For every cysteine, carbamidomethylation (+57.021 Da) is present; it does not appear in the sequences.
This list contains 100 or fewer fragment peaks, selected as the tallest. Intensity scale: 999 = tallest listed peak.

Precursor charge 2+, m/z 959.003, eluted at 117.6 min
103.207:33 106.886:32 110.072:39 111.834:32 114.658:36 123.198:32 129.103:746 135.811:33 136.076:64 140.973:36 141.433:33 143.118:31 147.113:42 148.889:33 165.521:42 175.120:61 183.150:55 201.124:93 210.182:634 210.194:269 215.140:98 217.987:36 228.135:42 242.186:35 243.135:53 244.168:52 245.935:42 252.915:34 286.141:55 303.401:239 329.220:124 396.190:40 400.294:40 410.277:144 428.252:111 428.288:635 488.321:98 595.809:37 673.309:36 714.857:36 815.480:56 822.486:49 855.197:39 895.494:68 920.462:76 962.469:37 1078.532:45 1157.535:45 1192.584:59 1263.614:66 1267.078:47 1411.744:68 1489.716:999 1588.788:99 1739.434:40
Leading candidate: SLKVPEANSAWMDTVIR - 0.99
Mods: none; Chemical formula: C84H137N23O26S; Monoisotopic mass: 1915.9826 Da; Share of listed intensity explained: 42%; Bond coverage: 9 of 16; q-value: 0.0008; Observed mass: 1915.991 Da
What each peak is: y1 175.120 | b2 201.124 | LK internal 242.186 | b3 329.220 | a4 400.294 | b4-H2O 410.277 | b4 428.288 | y4 488.321 | y7 920.462 | y9 1078.532 | y10 1192.584 | y11 1263.614 | y13 1489.716 | y14 1588.788

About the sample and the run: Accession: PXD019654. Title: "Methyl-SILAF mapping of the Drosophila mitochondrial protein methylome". The sample material stems from Drosophila melanogaster. Larvae grown on holidic food with light or isotope-labelled serine; total larval proteins reduced, alkylated, trypsin-digested, desalted on C18; LC-MS/MS on Q Exactive HF. Proteins were digested with trypsin. Fragmentation by HCD.